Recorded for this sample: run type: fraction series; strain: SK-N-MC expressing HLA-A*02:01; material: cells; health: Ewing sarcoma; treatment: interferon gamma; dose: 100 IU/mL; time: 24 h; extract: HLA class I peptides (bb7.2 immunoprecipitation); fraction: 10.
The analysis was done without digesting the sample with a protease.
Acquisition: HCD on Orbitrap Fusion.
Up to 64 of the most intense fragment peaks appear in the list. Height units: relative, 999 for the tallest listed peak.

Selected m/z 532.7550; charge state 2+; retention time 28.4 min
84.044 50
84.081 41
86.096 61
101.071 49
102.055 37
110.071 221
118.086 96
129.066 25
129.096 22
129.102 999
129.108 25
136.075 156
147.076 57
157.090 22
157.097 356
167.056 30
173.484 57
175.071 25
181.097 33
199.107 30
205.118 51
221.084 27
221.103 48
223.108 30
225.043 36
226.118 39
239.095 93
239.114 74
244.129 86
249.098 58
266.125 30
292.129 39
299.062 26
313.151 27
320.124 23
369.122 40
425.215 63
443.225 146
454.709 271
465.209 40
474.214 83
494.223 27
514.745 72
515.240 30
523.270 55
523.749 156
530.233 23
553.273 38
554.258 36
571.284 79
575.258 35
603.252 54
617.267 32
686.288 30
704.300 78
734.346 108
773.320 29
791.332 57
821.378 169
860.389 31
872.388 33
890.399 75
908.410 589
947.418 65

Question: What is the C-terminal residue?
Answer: Valine, i.e. V.

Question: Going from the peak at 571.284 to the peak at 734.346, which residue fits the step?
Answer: Delta = 163.062; match: tyrosine (Y) (residue mass 163.063).

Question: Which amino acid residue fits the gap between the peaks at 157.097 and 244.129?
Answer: Here the gap is 87.032, a match for serine (S) with its residue mass of 87.032.

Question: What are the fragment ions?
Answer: y1 118.09, y2 205.12, y4 443.23, y5 571.28, y6 734.35, y7 821.38, y8 908.41, y8++ 454.71, b2 157.10, b3 244.13, b5 494.22, b8 860.39, b9 947.42, b9++ 474.21, y4-H2O 425.22, y5-H2O 553.27, y5-NH3 554.26, y8-H2O 890.40, b3-H2O 226.12, b4-H2O 313.15, b9-H2O++ 465.21, a2 129.10, precursor-H2O++ 523.75, int(SS-CO) 147.08, int(SS) 175.07, int(HT-H2O) 221.10, int(HT) 239.11, int(QH) 266.13, int(YQ) 292.13, int(YQHT) 530.23, imm. Q-NH3 84.04, imm. Q 101.07, imm. H 110.07, imm. Y 136.08

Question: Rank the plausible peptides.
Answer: GVSSYQHTSV 99%

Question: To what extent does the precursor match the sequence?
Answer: The error is +1.9 ppm, given a calculated m/z of 532.7540.